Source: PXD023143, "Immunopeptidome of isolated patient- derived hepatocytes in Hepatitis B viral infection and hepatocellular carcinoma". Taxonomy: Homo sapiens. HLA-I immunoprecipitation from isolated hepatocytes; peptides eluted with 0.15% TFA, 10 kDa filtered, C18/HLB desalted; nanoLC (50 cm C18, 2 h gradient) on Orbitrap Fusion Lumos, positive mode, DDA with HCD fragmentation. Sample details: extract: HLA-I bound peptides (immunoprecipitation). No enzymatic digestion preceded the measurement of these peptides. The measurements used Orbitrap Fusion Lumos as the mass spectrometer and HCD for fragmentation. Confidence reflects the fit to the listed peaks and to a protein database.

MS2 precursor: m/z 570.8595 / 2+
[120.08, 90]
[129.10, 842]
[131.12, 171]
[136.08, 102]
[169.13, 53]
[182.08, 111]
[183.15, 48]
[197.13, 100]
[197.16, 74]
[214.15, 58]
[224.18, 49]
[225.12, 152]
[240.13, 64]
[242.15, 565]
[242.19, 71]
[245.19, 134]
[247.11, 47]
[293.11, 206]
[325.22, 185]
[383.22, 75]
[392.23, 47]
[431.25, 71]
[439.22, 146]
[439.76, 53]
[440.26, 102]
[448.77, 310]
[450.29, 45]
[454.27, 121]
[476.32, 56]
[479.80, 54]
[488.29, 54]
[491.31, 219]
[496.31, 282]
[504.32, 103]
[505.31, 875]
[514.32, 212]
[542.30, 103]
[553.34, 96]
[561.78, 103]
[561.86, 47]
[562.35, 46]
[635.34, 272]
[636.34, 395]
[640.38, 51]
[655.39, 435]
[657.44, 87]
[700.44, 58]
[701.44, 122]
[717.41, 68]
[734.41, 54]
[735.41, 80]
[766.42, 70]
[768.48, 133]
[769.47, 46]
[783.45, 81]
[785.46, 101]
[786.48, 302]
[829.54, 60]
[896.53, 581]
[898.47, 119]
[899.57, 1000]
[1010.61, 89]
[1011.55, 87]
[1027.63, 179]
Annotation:
- y2, 245.19
- y5, 657.44
- y6, 786.48
- y7, 899.57
- y7++, 450.29
- y8, 1027.63
- y8++, 514.32
- b2, 242.15
- b5, 640.38
- b7, 896.53
- b7++, 448.77
- b8++, 505.31
- y8-NH3, 1010.61
- b2-NH3, 225.12
- b7-H2O++, 439.76
- b7-NH3++, 440.26
- b8-H2O++, 496.31
- a2, 214.15
- parent-H2O++, 561.86
- parent-NH3++, 562.35
- int. KI, 242.19
- int. ERQK, 542.30
What it could be: {"IQIERQKIL": 0.99}
Precursor mass error: +1.6 ppm
Share of listed intensity explained: 49%
Bonds covered: 7 of 8
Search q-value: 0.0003
Protein's organism: Homo sapiens